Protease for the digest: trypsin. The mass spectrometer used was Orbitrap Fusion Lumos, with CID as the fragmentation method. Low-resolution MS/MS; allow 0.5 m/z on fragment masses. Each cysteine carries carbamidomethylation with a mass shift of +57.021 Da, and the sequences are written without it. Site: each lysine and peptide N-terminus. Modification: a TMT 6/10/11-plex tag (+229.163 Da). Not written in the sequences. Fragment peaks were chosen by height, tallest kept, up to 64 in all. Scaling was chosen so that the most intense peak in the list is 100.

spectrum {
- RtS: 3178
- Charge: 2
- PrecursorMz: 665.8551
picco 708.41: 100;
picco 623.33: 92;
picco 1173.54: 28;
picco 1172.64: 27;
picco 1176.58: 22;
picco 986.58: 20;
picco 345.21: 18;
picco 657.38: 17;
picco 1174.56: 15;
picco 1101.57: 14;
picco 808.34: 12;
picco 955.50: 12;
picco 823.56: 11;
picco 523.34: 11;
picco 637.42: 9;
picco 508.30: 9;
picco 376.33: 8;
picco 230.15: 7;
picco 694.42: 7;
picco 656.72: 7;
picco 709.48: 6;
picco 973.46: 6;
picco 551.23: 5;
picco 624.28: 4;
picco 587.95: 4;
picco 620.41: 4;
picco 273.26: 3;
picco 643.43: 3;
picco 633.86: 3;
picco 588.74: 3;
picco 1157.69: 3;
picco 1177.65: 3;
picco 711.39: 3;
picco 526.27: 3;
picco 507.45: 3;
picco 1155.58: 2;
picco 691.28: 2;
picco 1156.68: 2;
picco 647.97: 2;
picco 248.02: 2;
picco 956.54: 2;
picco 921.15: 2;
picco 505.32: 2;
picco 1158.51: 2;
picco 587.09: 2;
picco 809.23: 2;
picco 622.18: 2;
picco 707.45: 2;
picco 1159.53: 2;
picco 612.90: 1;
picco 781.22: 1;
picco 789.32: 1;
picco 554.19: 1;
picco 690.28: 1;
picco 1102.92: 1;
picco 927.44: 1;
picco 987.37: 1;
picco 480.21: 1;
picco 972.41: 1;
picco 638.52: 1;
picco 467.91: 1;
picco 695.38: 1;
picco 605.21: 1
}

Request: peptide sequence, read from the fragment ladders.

The precursor sits at m/z 665.8551 with charge 2+, so the neutral mass is 1329.696 Da.

From the C-terminus, the y series, with water plus one proton (19.018) as its origin:
y1 376.33: +357.31 = K(+229.16)
y2 523.34: +147.01 = F
y3 637.42: +114.08 = N
y4 708.41: +70.99 = A
y5 823.56: +115.15 = D
y6 986.58: +163.02 = Y
Subtract the last y ion from the whole peptide (MH+): 344.12 = D with the terminal +229.16

Start at 1.007 (a proton) and follow the b series from the N-terminus:
b1 345.21: +344.20 = D with the terminal +229.16
b2 508.30: +163.09 = Y
b3 623.33: +115.03 = D
b4 694.42: +71.09 = A
b5 808.34: +113.92 = N
b6 955.50: +147.16 = F
Subtract the last b ion from the whole peptide (MH+, less water): 357.19 = K(+229.16)

The matching sequence is DYDANFK, which has a calculated mass of 1329.697 Da.

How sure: 0.99
Interpreted peaks: 708.41 y4; 623.33 b3; 986.58 y6; 345.21 b1; 808.34 b5; 955.50 b6; 823.56 y5; 523.34 y2; 637.42 y3; 508.30 b2; 376.33 y1; 694.42 b4; 709.48 y4 iso1; 624.28 b3 iso1; 620.41 y3-NH3; 956.54 b6 iso1; 809.23 b5 iso1; 638.52 y3 iso1; 695.38 b4 iso1